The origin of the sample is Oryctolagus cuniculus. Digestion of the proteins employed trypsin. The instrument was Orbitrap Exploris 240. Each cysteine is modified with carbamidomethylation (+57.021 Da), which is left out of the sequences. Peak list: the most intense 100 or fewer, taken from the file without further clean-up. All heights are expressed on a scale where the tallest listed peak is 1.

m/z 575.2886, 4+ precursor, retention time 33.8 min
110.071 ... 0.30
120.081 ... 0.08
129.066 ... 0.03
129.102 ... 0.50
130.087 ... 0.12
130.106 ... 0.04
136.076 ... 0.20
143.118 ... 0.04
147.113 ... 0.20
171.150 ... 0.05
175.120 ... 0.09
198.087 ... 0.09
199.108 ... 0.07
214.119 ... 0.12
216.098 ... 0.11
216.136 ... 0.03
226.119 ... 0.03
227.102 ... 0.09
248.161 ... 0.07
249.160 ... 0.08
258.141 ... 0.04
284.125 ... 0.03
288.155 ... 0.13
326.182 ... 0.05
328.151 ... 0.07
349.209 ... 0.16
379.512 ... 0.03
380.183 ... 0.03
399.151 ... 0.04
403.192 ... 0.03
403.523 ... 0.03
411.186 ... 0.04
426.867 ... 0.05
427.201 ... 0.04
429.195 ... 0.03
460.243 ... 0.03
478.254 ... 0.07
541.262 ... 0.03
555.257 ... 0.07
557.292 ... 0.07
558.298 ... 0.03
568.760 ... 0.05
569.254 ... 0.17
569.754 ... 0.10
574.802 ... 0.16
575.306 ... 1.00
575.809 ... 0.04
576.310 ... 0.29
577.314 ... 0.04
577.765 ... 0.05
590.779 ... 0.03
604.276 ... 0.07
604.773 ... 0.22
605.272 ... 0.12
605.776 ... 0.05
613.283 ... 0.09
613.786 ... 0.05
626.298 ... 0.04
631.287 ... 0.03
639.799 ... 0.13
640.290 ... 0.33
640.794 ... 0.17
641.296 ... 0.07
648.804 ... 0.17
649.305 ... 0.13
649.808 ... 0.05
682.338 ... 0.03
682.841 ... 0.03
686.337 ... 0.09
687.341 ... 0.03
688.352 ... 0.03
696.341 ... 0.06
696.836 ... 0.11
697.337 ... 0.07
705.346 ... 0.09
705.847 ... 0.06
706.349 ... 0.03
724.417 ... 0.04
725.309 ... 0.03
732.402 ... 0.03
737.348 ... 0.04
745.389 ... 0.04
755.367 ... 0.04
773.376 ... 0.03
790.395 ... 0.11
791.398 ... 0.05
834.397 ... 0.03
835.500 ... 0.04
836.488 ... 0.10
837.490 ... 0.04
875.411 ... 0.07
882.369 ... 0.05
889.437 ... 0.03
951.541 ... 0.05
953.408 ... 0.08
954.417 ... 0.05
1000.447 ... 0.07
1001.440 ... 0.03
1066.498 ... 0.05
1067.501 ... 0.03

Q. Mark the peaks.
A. y1 +K at 147.113, y2 +T at 248.161, y3 +T at 349.209, y4 +E at 478.254, y5^2 +P at 288.155, y7 +SQ at 790.395, b2 +QS at 216.098, b10^2 at 577.765, b11^2 +A at 613.283, b12^2 +A at 648.804, b13^2 +L at 705.346, y1-H2O at 129.102, y1-NH3 at 130.087, y4-H2O at 460.243, y5-H2O at 557.292, y6-NH3 at 686.337, y7-NH3 at 773.376, b2-H2O at 198.087, b3-H2O at 326.182, b7-NH3 at 725.309, b9-NH3 at 1000.447, b10-H2O^2 at 568.760, b10-NH3^2 at 569.254, b11-H2O^2 at 604.276, b11-NH3^2 at 604.773, b12-H2O^2 at 639.799, b12-NH3^2 at 640.290, b13-H2O^2 at 696.341, b13-NH3^2 at 696.836, internal PE-CO at 199.108, internal SK at 216.136, internal QP at 226.119, internal PE at 227.102, internal PGE at 284.125, internal PET at 328.151, internal PGED at 399.151, internal PETT at 429.195, imm H at 110.071, imm F at 120.081, y1-H2O+i at 130.106, y5-H2O+i at 558.298, b10-NH3^2+i at 569.754, b11-NH3^2+i at 605.272, b11-NH3^2+2i at 605.776, b11^2+i at 613.786, b12-NH3^2+i at 640.794, b12-NH3^2+2i at 641.296, b12^2+i at 649.305, b12^2+2i at 649.808, y6-NH3+i at 687.341, b13-NH3^2+i at 697.337, b13^2+i at 705.847, b13^2+2i at 706.349, y7+i at 791.398

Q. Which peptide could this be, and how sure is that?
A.
1) QSKPGEDFQHAALVSQPETTK, 0.99